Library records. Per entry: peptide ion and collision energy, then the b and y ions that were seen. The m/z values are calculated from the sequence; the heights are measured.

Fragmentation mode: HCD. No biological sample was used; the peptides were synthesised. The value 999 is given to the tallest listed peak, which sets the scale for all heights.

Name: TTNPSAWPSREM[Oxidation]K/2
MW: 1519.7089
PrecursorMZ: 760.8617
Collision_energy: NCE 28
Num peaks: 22
147.11 52 y1
203.10 119 b2
294.15 67 y2
317.15 91 b3
475.23 13 y7 2+
501.23 42 b5
510.75 12 y8 2+
554.27 125 y9 2+
572.27 127 b6
579.29 15 y4
602.79 993 y10 2+
659.81 612 y11 2+
666.32 19 y5
710.34 95 y12 2+
758.35 148 b7
763.38 999 y6
949.46 452 y7
1020.49 182 y8
1107.53 115 y9
1204.58 491 y10
1227.58 57 b11
1318.62 43 y11

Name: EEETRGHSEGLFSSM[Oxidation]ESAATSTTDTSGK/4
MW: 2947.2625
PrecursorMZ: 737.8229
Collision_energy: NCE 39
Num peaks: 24
147.11 559 y1
204.13 512 y2
291.17 490 y3
392.21 593 y4
463.70 167 b8 2+
507.24 370 y5
516.23 182 b14 3+
556.73 932 b10 2+
608.29 349 y6
613.28 999 b11 2+
686.81 391 b12 2+
709.34 372 y7
730.33 350 b13 2+
747.32 193 b21 3+
773.84 417 b14 2+
796.37 494 y8
839.36 373 b7
847.36 173 b15 2+
897.40 556 y26 3+
897.42 556 y9
968.45 349 y10
1039.49 239 y11
1112.46 201 b10
1225.54 206 b11

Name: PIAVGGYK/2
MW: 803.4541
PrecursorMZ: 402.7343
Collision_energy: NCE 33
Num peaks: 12
147.11 179 y1
211.14 214 b2
282.18 143 b3
310.18 157 y2
367.20 115 y3
381.25 14 b4
424.22 455 y4
438.27 7 b5
495.29 12 b6
523.29 238 y5
594.32 999 y6
707.41 415 y7

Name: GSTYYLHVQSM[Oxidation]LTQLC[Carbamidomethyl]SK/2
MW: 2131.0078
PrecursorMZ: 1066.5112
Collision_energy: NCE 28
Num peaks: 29
147.11 64 y1
234.14 330 y2
394.18 758 y3
507.26 450 y4
572.24 79 b5
635.32 238 y5
685.32 86 b6
724.36 572 y12 2+
736.37 313 y6
749.36 66 b13 2+
780.90 338 y13 2+
813.39 46 b14 2+
822.38 681 b7
849.45 80 y7
862.43 239 y14 2+
869.93 91 b15 2+
921.45 999 b8
943.96 144 y15 2+
949.94 76 b16 2+
996.49 185 y8
1049.51 435 b9
1083.52 383 y9
1136.54 65 b10
1211.58 560 y10
1310.64 436 y11
1396.66 77 b12
1447.70 405 y12
1497.70 162 b13
1560.79 166 y13

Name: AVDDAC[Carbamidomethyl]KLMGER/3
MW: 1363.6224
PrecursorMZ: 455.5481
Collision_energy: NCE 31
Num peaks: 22
171.11 223 b2
175.12 164 y1
286.14 22 b3
304.16 17 y2
361.18 232 y3
367.20 45 y6 2+
401.17 11 b4
447.22 180 y7 2+
482.74 257 y8 2+
492.22 371 y4
540.25 245 y9 2+
597.77 999 y10 2+
605.31 454 y5
632.23 6 b6
647.30 118 y11 2+
733.40 265 y6
760.33 5 b7
873.41 12 b8
893.43 116 y7
964.47 38 y8
1079.50 7 y9
1194.52 4 y10

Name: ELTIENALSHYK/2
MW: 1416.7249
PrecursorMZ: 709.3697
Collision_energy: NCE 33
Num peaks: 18
147.11 379 y1
243.13 537 b2
310.18 413 y2
344.18 403 b3
447.24 338 y3
457.27 144 b4
481.24 55 y8 2+
534.27 411 y4
537.78 103 y9 2+
588.31 324 y10 2+
636.32 51 b11 2+
644.85 116 y11 2+
647.35 346 y5
718.39 305 y6
832.43 804 y7
961.47 999 y8
1074.56 352 y9
1175.61 461 y10

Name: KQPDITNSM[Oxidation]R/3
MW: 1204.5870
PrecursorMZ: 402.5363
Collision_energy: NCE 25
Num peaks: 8
175.12 145 y1
235.12 77 b4 2+
342.19 110 b6 2+
409.19 415 y3
469.24 780 b4
523.23 999 y4
582.32 740 b5
624.28 245 y5

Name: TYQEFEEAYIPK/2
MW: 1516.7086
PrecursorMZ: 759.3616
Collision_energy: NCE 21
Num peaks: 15
147.11 159 y1
244.17 999 y2
265.12 248 b2
357.25 184 y3
393.18 64 b3
522.22 121 b4
591.35 109 y5
627.31 356 y10 2+
669.29 111 b5
720.39 100 y6
849.44 183 y7
996.50 252 y8
1125.55 213 y9
1253.60 208 y10
1274.56 166 b10

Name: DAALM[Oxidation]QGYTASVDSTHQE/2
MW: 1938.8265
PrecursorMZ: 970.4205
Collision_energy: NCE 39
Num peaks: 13
148.06 32 y1
187.07 574 b2
258.11 999 b3
371.19 159 b4
413.18 409 y3
514.23 93 y4
518.23 56 b5
601.26 99 y5
716.28 136 y6
815.35 43 y7
902.39 110 y8
973.42 56 y9
1074.47 62 y10

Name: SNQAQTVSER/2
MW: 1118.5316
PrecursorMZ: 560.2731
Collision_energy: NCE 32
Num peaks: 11
175.12 235 y1
202.08 303 b2
304.16 72 y2
330.14 365 b3
391.19 546 y3
401.18 165 b4
490.26 214 y4
591.31 669 y5
719.37 764 y6
790.41 999 y7
918.46 367 y8

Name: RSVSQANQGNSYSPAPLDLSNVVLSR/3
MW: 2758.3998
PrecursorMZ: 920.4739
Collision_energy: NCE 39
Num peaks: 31
175.12 927 y1
244.14 74 b2
262.15 278 y2
315.17 147 b6 2+
343.21 217 b3
375.24 267 y3
430.24 193 b4
436.22 124 b8 2+
464.73 82 b9 2+
474.30 372 y4
558.30 455 b5
565.27 116 b11 2+
573.37 149 y5
606.85 161 y11 2+
629.34 353 b6
687.41 238 y6
743.38 454 b7
774.45 693 y7
871.44 482 b8
887.53 919 y8
928.46 217 b9
1002.56 780 y9
1101.56 270 y21 2+
1115.64 271 y10
1212.69 999 y11
1283.73 200 y12
1292.60 132 b12
1379.63 167 b13
1380.78 663 y13
1467.82 141 y14
1644.77 114 b16

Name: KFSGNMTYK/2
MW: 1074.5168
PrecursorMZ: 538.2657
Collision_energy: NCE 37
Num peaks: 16
147.11 707 y1
276.17 151 b2
310.18 713 y2
363.20 40 b3
383.68 13 b7 2+
411.22 579 y3
420.22 20 b4
534.27 118 b5
542.26 202 y4
656.31 75 y5
665.31 98 b6
713.33 250 y6
766.36 90 b7
800.36 999 y7
929.42 118 b8
947.43 665 y8

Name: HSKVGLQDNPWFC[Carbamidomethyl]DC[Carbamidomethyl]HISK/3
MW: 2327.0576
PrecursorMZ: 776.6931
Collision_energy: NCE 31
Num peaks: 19
147.11 264 y1
225.10 352 b2
234.14 436 y2
347.23 69 y3
433.23 326 b8 2+
452.26 74 b4
484.29 78 y4
490.25 224 b9 2+
538.78 214 b10 2+
631.82 114 b11 2+
644.32 124 y5
675.29 497 y10 2+
759.35 504 y6
865.45 250 b8
919.38 681 y7
979.50 487 b9
1066.44 999 y8
1252.52 269 y9
1349.58 274 y10